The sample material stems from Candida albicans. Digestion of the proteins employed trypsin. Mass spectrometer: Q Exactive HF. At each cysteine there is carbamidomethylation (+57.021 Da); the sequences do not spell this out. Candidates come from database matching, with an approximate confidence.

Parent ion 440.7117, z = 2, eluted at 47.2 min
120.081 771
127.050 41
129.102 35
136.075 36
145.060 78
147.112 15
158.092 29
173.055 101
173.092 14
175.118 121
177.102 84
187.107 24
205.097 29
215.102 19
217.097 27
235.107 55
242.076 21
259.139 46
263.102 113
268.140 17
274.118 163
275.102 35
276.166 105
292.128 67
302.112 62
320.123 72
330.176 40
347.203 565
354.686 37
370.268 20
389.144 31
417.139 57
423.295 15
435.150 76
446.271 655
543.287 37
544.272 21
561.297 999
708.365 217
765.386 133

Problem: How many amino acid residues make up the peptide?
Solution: It contains 8 residues.

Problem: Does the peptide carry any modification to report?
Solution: Yes, the peptide has deamidation on N1.

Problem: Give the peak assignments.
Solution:
m/z 120.081: imm F
m/z 145.060: a2
m/z 158.092: y1-NH3
m/z 173.055: b2
m/z 173.092: int. AT
m/z 175.118: y1
m/z 177.102: int. GF-CO
m/z 187.107: int. DV-CO
m/z 205.097: int. GF
m/z 215.102: int. DV
m/z 235.107: int. FD-CO
m/z 259.139: y2-NH3
m/z 263.102: int. FD
m/z 276.166: y2
m/z 292.128: a3
m/z 302.112: b3-H2O
m/z 320.123: b3
m/z 330.176: y3-NH3
m/z 347.203: y3
m/z 354.686: y6^2+
m/z 417.139: b4-H2O
m/z 435.150: b4
m/z 446.271: y4
m/z 543.287: y5-H2O
m/z 544.272: y5-NH3
m/z 561.297: y5
m/z 708.365: y6
m/z 765.386: y7

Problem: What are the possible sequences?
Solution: N[+0.9840]GFDVATR
Reliability: almost certain

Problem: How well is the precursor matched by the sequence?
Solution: By calculation the m/z is 440.7116, which means an error of +0.2 ppm.